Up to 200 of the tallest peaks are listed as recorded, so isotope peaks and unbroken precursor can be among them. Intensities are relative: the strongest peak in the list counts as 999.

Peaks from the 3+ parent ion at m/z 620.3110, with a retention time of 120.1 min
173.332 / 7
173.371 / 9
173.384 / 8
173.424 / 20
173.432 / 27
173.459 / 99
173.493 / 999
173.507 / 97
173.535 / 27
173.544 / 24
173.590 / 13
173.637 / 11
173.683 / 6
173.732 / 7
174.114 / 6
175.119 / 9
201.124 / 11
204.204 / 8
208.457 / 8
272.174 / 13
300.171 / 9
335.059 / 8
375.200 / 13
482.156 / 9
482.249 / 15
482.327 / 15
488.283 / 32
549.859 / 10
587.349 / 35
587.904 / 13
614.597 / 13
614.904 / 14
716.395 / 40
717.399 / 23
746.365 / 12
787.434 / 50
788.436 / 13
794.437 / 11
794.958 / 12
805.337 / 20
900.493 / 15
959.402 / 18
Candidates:
  WLVMC[Carboxymethyl]NPGLAEVIAER 0.90
Modified residues: carboxymethylation on C5
Calculated monoisotopic mass: 1857.9117 Da
Backbone bonds with an ion: 9 of 15
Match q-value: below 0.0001
Measured neutral mass: 1857.911 Da
Order not fixed by the main ion series: W1-L2, V3-N6, P7-G8, A14-E15
Marked peaks: 787.434 = y7, 716.395 = y6, 587.349 = y5, 488.283 = y4, 717.399 = y6 iso1, 805.337 = b6, 959.402 = b8, 272.174 = a2, 788.436 = y7 iso1, 375.200 = y3, 175.119 = y1, 300.171 = b2

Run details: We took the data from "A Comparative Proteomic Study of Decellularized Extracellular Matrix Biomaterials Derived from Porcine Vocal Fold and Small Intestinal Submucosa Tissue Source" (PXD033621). Sample from Sus scrofa. Conditions of this sample: material: vocal fold; treatment: native (not decellularized). The protein sample was treated with trypsin for digestion. Analysis was carried out on Orbitrap Fusion.